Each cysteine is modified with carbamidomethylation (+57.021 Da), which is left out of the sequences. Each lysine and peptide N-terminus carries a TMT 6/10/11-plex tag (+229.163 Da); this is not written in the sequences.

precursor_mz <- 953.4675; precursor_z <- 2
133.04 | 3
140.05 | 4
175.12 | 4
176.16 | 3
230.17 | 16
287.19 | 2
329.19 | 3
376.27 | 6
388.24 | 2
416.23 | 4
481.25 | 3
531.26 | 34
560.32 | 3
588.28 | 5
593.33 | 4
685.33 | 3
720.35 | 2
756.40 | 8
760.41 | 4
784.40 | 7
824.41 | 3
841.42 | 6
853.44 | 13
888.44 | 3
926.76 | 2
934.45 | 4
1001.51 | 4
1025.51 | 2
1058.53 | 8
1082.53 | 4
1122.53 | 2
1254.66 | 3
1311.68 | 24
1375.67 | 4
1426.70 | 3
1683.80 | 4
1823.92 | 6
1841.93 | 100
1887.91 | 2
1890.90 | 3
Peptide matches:
#1 GEDGPVGPSGPPGPM[Oxidation]GPR [99%]
Formula: C78[13C]4H129N22[15N]O27S | Matched intensity: 47% | Bonds covered: 11 of 17 | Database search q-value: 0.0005 | Precursor neutral mass: 1904.920 Da
Ions assigned: y1 +R 175.12; y3 +GP 329.19; y12 1122.53; y15 +GPV 1375.67; b1 +G 287.19; b2 +E 416.23; b3 +D 531.26; b4 +G 588.28; b5 +P 685.33; b6 +V 784.40; b7 +G 841.42; b9 +PS 1025.51; b10 +G 1082.53; y8-64 760.41; y11-64 1001.51; y12-64 1058.53; y14-64 1254.66; y15-64 1311.68; y16-64 1426.70; a2 388.24; a6 756.40; cleaved tag 230.17

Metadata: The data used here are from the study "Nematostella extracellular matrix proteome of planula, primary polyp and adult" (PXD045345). Organism(s): Nematostella vectensis. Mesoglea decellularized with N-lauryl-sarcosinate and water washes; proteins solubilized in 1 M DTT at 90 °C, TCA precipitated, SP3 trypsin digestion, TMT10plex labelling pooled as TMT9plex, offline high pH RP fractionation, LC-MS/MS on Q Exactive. Sample details: material: decellularized mesoglea (extracellular matrix). Proteolysis was carried out with trypsin. The mass spectrometer used for acquisition was Q Exactive.